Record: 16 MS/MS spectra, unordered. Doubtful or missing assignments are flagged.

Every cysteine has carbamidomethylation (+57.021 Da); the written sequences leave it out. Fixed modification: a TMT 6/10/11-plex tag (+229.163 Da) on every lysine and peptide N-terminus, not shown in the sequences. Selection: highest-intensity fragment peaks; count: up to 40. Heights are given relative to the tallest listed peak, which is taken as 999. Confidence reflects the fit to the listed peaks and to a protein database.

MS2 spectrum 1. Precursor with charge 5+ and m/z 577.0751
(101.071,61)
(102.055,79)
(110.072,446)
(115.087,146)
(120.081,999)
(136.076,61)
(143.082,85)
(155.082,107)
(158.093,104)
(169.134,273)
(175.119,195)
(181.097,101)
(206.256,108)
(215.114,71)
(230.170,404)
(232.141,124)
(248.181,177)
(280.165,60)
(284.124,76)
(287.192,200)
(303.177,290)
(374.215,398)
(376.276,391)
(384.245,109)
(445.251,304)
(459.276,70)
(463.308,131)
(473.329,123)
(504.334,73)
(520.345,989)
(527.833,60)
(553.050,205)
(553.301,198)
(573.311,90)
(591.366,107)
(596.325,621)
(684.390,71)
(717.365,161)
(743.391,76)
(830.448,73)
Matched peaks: none made
Peptide candidates: unidentified

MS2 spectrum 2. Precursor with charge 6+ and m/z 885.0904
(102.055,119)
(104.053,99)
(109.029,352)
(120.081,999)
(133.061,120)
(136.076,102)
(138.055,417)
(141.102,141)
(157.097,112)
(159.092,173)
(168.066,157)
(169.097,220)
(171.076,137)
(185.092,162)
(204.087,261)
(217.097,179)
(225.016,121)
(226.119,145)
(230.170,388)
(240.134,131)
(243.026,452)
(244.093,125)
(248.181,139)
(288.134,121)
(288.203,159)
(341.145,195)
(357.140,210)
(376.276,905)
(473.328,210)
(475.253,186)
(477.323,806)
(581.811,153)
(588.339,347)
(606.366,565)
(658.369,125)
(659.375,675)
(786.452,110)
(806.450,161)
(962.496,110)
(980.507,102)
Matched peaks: none made
Peptide candidates: none found

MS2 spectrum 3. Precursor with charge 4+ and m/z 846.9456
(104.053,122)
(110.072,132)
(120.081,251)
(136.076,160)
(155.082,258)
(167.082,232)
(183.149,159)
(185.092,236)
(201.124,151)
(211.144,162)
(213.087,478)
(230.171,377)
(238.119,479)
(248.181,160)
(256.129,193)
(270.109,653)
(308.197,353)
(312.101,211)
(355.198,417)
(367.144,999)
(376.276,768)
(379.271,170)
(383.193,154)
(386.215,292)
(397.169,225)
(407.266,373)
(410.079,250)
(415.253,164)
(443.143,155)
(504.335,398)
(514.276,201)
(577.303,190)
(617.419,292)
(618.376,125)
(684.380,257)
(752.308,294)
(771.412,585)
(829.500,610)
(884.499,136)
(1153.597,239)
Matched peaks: none made
Peptide candidates: unassigned

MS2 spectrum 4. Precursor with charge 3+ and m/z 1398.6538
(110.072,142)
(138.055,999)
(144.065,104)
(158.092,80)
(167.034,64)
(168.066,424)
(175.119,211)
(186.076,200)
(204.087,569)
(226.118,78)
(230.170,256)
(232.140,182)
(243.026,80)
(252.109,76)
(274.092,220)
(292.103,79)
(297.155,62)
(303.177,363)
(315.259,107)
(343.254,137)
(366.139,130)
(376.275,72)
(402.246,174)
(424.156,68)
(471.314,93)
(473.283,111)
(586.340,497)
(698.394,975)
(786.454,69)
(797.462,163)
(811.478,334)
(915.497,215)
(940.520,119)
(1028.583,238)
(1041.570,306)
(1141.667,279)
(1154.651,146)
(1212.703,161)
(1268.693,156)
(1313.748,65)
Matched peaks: none made
Peptide candidates: unknown

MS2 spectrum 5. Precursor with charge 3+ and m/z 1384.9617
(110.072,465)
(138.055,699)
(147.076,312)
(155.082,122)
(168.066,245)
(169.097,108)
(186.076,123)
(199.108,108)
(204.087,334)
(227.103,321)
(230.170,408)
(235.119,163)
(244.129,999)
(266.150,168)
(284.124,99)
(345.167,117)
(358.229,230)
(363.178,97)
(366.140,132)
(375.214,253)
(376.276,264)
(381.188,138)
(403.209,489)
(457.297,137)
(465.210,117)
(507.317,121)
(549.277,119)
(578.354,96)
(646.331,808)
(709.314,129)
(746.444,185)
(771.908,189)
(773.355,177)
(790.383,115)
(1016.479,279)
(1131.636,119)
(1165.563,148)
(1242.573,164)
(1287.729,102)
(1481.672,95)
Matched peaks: none made
Peptide candidates: none found

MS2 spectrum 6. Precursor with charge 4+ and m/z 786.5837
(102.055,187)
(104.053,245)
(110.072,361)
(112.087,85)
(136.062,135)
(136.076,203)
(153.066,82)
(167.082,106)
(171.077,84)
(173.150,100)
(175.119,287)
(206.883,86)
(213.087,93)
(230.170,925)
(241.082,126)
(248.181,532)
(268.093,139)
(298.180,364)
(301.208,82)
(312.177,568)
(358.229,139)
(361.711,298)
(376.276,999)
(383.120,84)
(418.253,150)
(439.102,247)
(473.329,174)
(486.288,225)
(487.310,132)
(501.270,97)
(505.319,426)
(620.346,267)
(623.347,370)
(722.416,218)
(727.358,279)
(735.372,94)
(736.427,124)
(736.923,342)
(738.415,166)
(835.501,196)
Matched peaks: none made
Peptide candidates: unidentified

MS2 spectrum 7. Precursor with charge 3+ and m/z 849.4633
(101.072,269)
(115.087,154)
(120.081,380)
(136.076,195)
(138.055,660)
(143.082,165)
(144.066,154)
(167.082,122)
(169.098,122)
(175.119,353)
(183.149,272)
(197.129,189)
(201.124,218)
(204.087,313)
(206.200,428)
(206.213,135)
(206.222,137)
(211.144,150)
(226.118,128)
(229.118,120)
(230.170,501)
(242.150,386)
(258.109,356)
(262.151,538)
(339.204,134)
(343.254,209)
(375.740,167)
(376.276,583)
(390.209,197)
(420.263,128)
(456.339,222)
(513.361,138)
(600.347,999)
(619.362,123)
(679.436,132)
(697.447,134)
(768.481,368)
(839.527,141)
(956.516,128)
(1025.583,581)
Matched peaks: {"immonium Q": 101.072, "y1": 175.119, "whole tag": 230.170, "AAD internal": 258.109, "y2": 262.151, "PLQ internal": 339.204, "b1": 343.254, "y3": 390.209, "b2": 456.339, "b3": 513.361, "y5": 600.347, "b5-H2O": 679.436, "b5": 697.447, "b6": 768.481, "b7": 839.527, "y9-H3PO4": 956.516, "b9": 1025.583}
Peptide candidates:
1. LLGPSAAADILQLSSS[Phospho]LPLQSR (speculative)
2. LLGPSAAADILQLS[Phospho]SSLPLQSR (speculative)
3. LLGPSAAADILQLSS[Phospho]SLPLQSR (speculative)

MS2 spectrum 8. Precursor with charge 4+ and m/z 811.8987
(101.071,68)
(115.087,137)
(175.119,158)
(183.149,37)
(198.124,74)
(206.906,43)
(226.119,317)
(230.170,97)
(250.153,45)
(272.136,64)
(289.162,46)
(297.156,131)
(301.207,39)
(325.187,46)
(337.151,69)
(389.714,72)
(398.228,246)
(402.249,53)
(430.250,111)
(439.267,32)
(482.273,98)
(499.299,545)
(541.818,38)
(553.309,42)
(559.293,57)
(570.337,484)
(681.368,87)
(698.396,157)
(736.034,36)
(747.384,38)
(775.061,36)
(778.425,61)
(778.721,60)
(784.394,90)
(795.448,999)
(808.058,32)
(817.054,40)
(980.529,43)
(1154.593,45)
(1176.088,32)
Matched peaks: none made
Peptide candidates: no reliable match

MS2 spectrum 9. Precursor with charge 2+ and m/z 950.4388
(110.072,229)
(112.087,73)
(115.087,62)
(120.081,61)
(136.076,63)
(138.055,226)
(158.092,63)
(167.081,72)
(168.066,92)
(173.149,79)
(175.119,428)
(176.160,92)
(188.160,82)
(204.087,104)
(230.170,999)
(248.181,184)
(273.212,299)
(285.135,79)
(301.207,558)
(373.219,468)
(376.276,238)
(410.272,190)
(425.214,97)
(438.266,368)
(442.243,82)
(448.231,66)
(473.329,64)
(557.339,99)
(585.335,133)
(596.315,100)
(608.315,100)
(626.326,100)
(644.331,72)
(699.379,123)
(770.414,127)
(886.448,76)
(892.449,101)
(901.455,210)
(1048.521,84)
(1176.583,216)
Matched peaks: {"immonium H": 110.072, "immonium R-NH3": 112.087, "immonium F": 120.081, "y1-NH3": 158.092, "y1": 175.119, "whole tag": 230.170, "a1": 273.212, "HF internal": 285.135, "b1": 301.207, "y3": 373.219, "a2": 410.272, "b2": 438.266, "y4-H3PO4": 442.243, "a3": 557.339, "b3": 585.335, "y6-H3PO4": 626.326, "b4": 699.379, "b5": 770.414, "b6": 901.455, "b7": 1048.521, "b8": 1176.583}
Peptide candidates:
1. AHFNAMFQPSS[Phospho]PTR (good)
Order not shown by the fragments: P9-S11, P12-T13

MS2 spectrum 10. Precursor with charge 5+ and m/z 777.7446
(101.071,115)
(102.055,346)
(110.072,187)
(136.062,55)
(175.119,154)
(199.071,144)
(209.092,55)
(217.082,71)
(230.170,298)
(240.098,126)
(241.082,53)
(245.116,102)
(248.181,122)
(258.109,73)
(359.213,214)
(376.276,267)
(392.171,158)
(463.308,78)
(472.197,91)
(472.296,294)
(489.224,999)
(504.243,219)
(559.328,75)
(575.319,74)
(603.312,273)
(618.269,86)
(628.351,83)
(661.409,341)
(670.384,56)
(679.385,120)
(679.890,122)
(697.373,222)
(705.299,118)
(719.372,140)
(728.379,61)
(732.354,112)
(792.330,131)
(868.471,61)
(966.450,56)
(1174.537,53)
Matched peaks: none made
Peptide candidates: none found

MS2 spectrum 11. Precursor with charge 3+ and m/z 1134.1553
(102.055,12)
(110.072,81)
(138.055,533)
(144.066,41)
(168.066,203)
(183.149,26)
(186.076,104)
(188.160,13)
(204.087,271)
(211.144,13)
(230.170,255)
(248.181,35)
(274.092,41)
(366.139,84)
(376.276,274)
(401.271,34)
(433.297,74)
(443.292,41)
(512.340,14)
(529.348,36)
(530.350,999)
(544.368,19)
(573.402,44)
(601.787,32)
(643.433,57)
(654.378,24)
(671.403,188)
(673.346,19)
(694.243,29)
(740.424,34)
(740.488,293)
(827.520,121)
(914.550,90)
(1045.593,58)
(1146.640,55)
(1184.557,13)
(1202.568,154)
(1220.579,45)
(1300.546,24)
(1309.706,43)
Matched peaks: {"immonium E": 102.055, "immonium H": 110.072, "PL-CO internal": 183.149, "PL internal": 211.144, "whole tag": 230.170, "y1": 376.276, "y2": 433.297, "b2": 443.292, "y3-H2O": 512.340, "y3": 530.350, "b9-H3PO4^2": 601.787, "y4": 643.433, "b4-NH3": 654.378, "b4": 671.403, "b5-H3PO4": 740.424, "y5": 740.488, "y6": 827.520, "y7": 914.550, "y8": 1045.593, "y9": 1146.640, "b9-H3PO4": 1202.568, "b9": 1300.546, "y10": 1309.706}
Peptide candidates:
1. GRLDS[Phospho]SEMDHS[Phospho]ENEDYTMSSPLPGK (tentative)
2. GRLDSS[Phospho]EMDHS[Phospho]ENEDYTMSSPLPGK (tentative)

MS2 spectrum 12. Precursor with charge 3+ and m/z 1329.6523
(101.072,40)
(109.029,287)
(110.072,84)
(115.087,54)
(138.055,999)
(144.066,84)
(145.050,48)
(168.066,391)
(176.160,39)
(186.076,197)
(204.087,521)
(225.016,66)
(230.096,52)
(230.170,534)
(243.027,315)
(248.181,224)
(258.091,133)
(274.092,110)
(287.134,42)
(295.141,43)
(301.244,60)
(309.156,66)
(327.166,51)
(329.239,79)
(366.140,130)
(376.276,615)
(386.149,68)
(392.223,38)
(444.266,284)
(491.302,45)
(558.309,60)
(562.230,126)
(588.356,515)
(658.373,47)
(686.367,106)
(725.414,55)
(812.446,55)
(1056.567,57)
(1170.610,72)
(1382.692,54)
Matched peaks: none made
Peptide candidates: unknown

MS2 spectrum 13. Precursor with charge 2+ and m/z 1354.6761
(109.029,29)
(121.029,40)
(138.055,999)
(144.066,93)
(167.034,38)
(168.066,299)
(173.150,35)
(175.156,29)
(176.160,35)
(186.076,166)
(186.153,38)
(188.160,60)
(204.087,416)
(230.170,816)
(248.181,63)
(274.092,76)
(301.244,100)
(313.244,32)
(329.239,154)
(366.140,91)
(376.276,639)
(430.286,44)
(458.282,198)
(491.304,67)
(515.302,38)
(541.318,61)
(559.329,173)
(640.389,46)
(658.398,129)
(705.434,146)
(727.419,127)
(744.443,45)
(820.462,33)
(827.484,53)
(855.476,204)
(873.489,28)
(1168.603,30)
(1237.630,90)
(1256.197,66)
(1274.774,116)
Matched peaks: none made
Peptide candidates: no reliable match

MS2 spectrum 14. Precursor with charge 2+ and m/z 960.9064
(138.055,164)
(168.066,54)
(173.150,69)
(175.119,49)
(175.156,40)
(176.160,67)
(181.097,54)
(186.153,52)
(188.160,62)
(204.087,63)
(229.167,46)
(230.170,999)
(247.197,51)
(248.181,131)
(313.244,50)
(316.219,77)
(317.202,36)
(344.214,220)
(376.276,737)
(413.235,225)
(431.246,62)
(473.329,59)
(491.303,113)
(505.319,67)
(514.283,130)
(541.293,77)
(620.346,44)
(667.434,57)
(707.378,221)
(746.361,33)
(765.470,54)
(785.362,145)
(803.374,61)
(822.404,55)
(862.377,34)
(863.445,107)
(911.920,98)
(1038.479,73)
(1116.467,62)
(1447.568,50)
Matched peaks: {"whole tag": 230.170, "a1": 316.219, "b1": 344.214, "y1": 376.276, "b2-H3PO4": 413.235, "y2": 491.303, "b3-H3PO4": 541.293, "y3": 620.346, "y4": 707.378, "b5-H3PO4": 785.362, "y5": 822.404, "precursor-H3PO4^2": 911.920, "y7": 1038.479, "b8-H3PO4": 1116.467, "b11-H3PO4": 1447.568}
Peptide candidates:
1. NS[Phospho]QEDSEDSEDK (good)
2. NSQEDS[Phospho]EDSEDK (speculative)
Order not shown by the fragments: S2-D5, S6-E7

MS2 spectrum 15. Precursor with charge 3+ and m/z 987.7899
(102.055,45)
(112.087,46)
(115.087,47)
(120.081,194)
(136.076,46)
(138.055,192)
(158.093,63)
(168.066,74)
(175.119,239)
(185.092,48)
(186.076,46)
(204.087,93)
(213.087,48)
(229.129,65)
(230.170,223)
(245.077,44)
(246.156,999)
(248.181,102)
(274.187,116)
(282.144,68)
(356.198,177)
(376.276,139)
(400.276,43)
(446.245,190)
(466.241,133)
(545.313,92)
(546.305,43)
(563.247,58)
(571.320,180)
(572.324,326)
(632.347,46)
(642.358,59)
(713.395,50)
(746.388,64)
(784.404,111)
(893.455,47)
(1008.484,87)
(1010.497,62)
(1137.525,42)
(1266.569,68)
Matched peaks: none made
Peptide candidates: not identified

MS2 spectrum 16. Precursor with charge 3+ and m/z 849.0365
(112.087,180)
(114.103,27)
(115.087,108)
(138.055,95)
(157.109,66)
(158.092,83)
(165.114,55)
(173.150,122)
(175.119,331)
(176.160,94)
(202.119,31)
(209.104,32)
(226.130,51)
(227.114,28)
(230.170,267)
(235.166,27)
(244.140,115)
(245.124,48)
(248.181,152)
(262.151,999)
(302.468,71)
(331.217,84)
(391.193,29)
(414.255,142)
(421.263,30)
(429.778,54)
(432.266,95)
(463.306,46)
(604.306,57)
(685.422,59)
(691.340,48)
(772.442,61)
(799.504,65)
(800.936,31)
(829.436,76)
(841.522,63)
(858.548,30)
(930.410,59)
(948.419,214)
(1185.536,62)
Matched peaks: {"immonium R-NH3": 112.087, "y1-H2O": 157.109, "y1-NH3": 158.092, "y1": 175.119, "whole tag": 230.170, "y2-H2O": 244.140, "y2-NH3": 245.124, "y2": 262.151, "b1": 331.217, "y3": 391.193, "b2-H2O": 414.255, "b5^2": 421.263, "b2": 432.266, "y5": 604.306, "b4": 685.422, "y6": 691.340, "b5": 841.522, "y8-H2O": 930.410, "y8": 948.419}
Peptide candidates:
1. TTPRRS[Phospho]RS[Phospho]VS[Phospho]PCSNVESR (good)
Order not shown by the fragments: P3-R4, S6-S10, P11-C12, N14-V15

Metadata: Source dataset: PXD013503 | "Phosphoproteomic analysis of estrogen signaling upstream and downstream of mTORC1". Organism of origin: Homo sapiens. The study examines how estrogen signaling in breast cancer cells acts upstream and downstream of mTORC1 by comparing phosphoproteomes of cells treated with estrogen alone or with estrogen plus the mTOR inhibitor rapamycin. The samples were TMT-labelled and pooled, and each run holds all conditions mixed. Tandem mass spectra were obtained on Q Exactive.